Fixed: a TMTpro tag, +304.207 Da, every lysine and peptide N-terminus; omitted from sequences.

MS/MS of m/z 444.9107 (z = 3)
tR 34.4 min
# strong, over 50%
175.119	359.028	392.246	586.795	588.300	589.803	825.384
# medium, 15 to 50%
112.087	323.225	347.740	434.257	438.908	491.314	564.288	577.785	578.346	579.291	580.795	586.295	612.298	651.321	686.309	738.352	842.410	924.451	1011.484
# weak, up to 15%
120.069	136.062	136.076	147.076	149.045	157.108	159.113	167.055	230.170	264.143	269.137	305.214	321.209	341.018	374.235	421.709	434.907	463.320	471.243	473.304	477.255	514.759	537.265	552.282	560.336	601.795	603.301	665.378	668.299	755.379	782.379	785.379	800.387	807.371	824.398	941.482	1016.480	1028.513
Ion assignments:
ion	m/z
y1	175.119
y7-NH3	825.384
b1	392.246
y6-NH3	738.352
b2	491.314
y5-NH3	651.321
R-NH3 immonium	112.087
prec-H2O³⁺	438.908
y4-NH3	564.288
y8-NH3	924.451
y7	842.410
b3	578.346
b3-H2O	560.336
intact tag	305.214
y7²⁺	421.709
y8²⁺	471.243
y6	755.379
Y immonium	136.076
y3-NH3	477.255
y8	941.482
a2	463.320
y7-H2O	824.398
b2-H2O	473.304
b4	665.378
y1-H2O	157.108
Suggested sequence: SVSSSSYRR 99%
Molecular formula: C49[13C]7H94N16[15N]2O19 | Calculated monoisotopic mass: 1331.7118 Da | Error: -1.2 ppm | Share of listed intensity explained: 45% | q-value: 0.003 | Observed mass: 1331.710 Da

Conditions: The sample is from Homo sapiens. The sample: strain: SK-MEL-5; material: melanoma cells. Digestion protease: trypsin. The instrument in this experiment was Orbitrap Exploris 480; ions were fragmented by HCD.